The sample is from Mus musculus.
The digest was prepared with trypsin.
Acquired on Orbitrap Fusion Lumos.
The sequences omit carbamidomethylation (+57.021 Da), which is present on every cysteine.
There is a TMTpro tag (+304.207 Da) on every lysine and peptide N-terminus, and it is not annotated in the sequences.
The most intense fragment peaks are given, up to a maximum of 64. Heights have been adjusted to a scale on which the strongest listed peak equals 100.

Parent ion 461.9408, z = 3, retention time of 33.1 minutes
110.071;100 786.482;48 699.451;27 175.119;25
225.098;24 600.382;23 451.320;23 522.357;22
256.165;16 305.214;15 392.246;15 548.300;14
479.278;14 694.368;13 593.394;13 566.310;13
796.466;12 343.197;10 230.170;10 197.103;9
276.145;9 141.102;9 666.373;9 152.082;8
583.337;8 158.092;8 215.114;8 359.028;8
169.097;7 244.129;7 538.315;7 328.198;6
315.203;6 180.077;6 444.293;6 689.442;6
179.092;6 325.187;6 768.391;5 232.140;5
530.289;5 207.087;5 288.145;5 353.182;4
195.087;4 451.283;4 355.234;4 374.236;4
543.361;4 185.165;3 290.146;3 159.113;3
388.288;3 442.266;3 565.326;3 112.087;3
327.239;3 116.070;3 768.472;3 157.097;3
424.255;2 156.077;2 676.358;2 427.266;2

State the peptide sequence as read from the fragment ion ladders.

The 3+ precursor ion, m/z 461.9408, has neutral mass 1382.801 Da.

y ions, from the C-terminus, starting at water plus a proton (19.018):
y1 451.320: +432.302 = K(+304.21)
y2 522.357: +71.037 = A
y3 593.394: +71.037 = A
Delta mass, final y ion to intact peptide (MH+): 790.41 = an unassigned stretch

Take a proton (1.007) as the start and read the b series from the N-terminus:
b1 392.246: +391.239 = S with the terminal +304.21
b2 479.278: +87.032 = S
b3 566.310: +87.032 = S
b4 694.368: +128.058 = Q

Given the precursor mass, the b ion at 694.368 and the y ion at 593.394 break bonds that are 97.05 apart: P

The matched sequence, SSSQPAAK, has a theoretical mass of 1382.801 Da.

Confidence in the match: 0.99
Labelled peaks:
451.320 → y1
522.357 → y2
593.394 → y3
392.246 → b1
479.278 → b2
566.310 → b3
694.368 → b4
548.300 → b3-H2O
676.358 → b4-H2O
451.283 → a2
538.315 → a3
666.373 → a4
305.214 → whole tag